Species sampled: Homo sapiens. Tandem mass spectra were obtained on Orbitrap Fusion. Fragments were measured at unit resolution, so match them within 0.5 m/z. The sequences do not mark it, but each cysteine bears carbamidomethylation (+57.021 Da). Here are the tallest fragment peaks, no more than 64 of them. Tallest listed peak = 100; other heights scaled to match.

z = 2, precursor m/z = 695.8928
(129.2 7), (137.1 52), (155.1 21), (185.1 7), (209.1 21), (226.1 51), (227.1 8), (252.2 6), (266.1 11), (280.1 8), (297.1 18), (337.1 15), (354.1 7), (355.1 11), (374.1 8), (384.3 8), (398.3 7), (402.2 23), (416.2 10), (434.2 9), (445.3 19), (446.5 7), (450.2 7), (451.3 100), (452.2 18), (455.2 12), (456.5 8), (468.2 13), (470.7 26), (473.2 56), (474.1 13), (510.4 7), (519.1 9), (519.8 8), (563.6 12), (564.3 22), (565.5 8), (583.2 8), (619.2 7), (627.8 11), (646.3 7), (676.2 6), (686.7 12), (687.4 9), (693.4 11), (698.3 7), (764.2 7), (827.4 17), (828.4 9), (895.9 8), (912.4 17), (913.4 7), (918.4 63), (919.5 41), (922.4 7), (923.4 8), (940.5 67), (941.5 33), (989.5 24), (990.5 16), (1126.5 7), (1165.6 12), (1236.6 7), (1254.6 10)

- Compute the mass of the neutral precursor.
  The expression (m/z − 1.00728) × 2 evaluates to 1389.771 Da.

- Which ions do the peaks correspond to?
  137.1 y1-H2O, 155.1 y1, 209.1 y2-NH3, 226.1 y2, 337.1 y3-NH3, 354.1 y3, 374.1 a4, 384.3 b4-H2O, 402.2 b4, 434.2 y4-NH3, 445.3 a5, 451.3 y4, 452.2 y4 M+1, 455.2 b5-H2O, 470.7 b9++, 473.2 b5, 474.1 b5 M+1, 564.3 y5, 565.5 y5 M+1, 583.2 b11++, 627.8 y12++, 676.2 y6-NH3, 686.7 prec-H2O++, 693.4 y6, 698.3 b7, 827.4 b8, 828.4 b8 M+1, 912.4 a9, 918.4 y8, 919.5 y8 M+1, 922.4 b9-H2O, 923.4 b9-NH3, 940.5 b9, 941.5 b9 M+1, 989.5 y9, 990.5 y9 M+1, 1126.5 y10, 1165.6 b11, 1254.6 y12

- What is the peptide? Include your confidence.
  * K(+8)GAHAPQELPQAK(+8): 99%

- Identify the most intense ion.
  The peak at m/z 451.3 is the ion y4, which here means the last 4 residues (PQAK), charge 1+.